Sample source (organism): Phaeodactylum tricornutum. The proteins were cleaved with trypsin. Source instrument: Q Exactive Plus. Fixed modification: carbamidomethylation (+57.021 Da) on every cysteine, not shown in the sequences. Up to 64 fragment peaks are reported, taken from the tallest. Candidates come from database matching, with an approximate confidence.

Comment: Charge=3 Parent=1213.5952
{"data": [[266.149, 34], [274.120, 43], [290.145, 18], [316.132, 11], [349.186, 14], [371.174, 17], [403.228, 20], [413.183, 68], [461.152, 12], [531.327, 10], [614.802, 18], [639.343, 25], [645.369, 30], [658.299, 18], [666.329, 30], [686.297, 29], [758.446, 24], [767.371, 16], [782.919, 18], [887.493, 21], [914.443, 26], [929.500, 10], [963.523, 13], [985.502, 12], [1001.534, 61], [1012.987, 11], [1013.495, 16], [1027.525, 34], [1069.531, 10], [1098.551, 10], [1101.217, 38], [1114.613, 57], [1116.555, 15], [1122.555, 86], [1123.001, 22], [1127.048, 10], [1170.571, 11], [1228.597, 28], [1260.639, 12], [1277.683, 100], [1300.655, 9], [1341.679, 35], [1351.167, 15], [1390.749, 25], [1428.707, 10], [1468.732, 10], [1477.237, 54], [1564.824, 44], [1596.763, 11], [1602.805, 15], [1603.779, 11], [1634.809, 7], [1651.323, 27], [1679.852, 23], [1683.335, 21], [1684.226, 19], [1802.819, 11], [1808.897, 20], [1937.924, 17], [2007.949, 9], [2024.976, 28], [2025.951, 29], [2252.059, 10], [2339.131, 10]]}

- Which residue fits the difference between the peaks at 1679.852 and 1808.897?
  Here the gap is 129.045, a match for glutamate (E) with its residue mass of 129.043.

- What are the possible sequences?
  CLPPAM(+15.99)PGVTFLSGGISEEDSSIYLNEINKIDR (0.99)

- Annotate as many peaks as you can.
  266.149: PPA internal; 274.120: b2; 290.145: y2; 316.132: PAM(+15.99) internal; 371.174: b3; 403.228: y3; 413.183: PPAM(+15.99) internal; 461.152: SEED internal; 531.327: y4; 639.343: y10^2+; 645.369: y5; 658.299: a6; 686.297: b6; 758.446: y6; 782.919: y13^2+; 887.493: y7; 1001.534: y8; 1012.987: y17^2+; 1013.495: y17^2+ iso1; 1069.531: y18^2+; 1114.613: y9; 1122.555: y31^3+; 1260.639: y10-17; 1277.683: y10; 1300.655: b12; 1341.679: y24-18^2+; 1390.749: y11; 1428.707: y26^2+; 1468.732: y27-17^2+; 1477.237: y27^2+; 1564.824: y13; 1602.805: y30-64^2+; 1634.809: y30^2+; 1651.323: y31-64^2+; 1679.852: y14; 1683.335: y31^2+; 1808.897: y15; 1937.924: y16; 2007.949: y17-17; 2024.976: y17; 2339.131: y21